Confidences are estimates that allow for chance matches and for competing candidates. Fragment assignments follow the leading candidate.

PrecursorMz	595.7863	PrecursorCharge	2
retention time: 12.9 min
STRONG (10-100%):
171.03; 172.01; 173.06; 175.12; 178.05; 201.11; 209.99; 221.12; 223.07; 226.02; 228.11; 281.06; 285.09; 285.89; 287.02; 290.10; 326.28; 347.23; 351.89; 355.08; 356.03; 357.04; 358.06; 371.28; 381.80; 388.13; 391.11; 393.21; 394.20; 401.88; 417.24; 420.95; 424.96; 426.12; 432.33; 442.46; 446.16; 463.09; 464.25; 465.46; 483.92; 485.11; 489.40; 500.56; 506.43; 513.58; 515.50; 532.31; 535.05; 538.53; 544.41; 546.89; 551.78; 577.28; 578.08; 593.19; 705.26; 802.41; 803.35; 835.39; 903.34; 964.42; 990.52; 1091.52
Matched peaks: 175.12: y1 +R, 391.11: y3 +SE, 577.28: y5 +AD, 705.26: y6 +Q, 802.41: y7 +P, 401.88: y7^2, 903.34: y8 +T, 990.52: y9 +S, 1091.52: y10 +T, 201.11: b2 +VT, 371.28: b4-18, 173.06: a2, 803.35: y7 M+1
Peptide: VTSTPQADSER, probability 99%
Modified residues: none
Formula: C47H79N15O21
Theoretical neutral mass: 1189.5575 Da
Precursor error: +0.5 ppm
Bond coverage: 8 of 10
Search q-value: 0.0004
Residues the ladder does not order: A7-D8, S9-E10

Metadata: Material from Homo sapiens was analysed. Sample details: strain: iPSC-derived neural progenitor line GM8330-8; material: nuclear fraction; treatment: CHD8 immunoprecipitation (antibody NB100-60418, C-terminal); extract: co-immunoprecipitate, in-gel trypsin digest. Proteins were cut into peptides with trypsin. The fragmentation method was HCD, and the measurements were made on Orbitrap Fusion. The fragment scans are low resolution (about ±0.5 m/z).